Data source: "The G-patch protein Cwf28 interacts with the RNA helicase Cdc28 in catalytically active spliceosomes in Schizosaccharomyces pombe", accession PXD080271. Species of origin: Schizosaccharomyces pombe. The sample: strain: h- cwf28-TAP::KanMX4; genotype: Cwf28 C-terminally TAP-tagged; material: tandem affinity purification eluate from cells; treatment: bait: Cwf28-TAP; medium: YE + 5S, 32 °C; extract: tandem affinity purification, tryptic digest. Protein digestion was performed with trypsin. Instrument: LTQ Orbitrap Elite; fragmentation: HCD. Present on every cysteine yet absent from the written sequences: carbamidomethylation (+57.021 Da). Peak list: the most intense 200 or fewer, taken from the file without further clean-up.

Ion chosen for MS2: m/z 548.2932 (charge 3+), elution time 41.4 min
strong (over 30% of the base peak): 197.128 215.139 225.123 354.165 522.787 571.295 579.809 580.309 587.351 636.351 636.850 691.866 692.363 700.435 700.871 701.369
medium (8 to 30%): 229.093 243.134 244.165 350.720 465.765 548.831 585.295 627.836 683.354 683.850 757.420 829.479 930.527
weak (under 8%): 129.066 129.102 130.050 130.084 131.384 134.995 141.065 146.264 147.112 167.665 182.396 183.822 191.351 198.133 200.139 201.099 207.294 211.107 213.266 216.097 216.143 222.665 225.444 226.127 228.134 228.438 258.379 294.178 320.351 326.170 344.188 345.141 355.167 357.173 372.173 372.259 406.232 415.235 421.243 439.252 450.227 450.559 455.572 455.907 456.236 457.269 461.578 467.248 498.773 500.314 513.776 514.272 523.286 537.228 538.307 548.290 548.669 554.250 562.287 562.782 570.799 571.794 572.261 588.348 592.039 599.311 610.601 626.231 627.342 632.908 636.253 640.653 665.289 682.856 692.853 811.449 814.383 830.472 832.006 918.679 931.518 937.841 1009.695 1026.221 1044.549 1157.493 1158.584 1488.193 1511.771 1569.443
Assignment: ELELNNTEISQKPK (confidence 99%)
Molecular formula: C70H119N19O26
Error: +0.2 ppm
Explained intensity: 73%
Protein match: U2 snRNP component prp10 (prp10, Q10178)
Position in protein: 219-232
Precursor neutral mass: 1641.858 Da
Residues whose order the peaks leave open: none
Fragment assignments: y1-H2O = 129.102 | y1-NH3 = 130.084 | y1 = 147.112 | int LN-CO = 200.139 | int NN-CO = 201.099 | a2 = 215.139 | int NT = 216.097 | a2 iso1 = 216.143 | b2-H2O = 225.123 | b2-H2O iso1 = 226.127 | int LN = 228.134 | int NN = 229.093 | b2 = 243.134 | y2 = 244.165 | y5^2 = 294.178 | int NTE = 345.141 | y6^2 = 350.720 | b3-H2O = 354.165 | b3-H2O iso1 = 355.167 | b3 = 372.173 | y3 = 372.259 | y7-H2O^2 = 406.232 | y8^2 = 465.765 | b4-H2O = 467.248 | y4 = 500.314 | y9-H2O^2 = 513.776 | y9-NH3^2 = 514.272 | y9^2 = 522.787 | y9^2 iso1 = 523.286 | p^3 = 548.290 | y10-H2O^2 = 570.799 | y10-NH3^2 = 571.295 | y10-NH3^2 iso1 = 571.794 | y10^2 = 579.809 | y10^2 iso1 = 580.309 | y5 = 587.351 | y11-H2O^2 = 627.342 | y11-NH3^2 = 627.836 | y11^2 = 636.351 | y11^2 iso1 = 636.850 | y12-H2O^2 = 691.866 | y12-H2O^2 iso1 = 692.363 | y6 = 700.435 | y12^2 = 700.871 | y12^2 iso1 = 701.369 | y13^2 = 757.420 | b7 = 814.383 | y7 = 829.479 | y8 = 930.527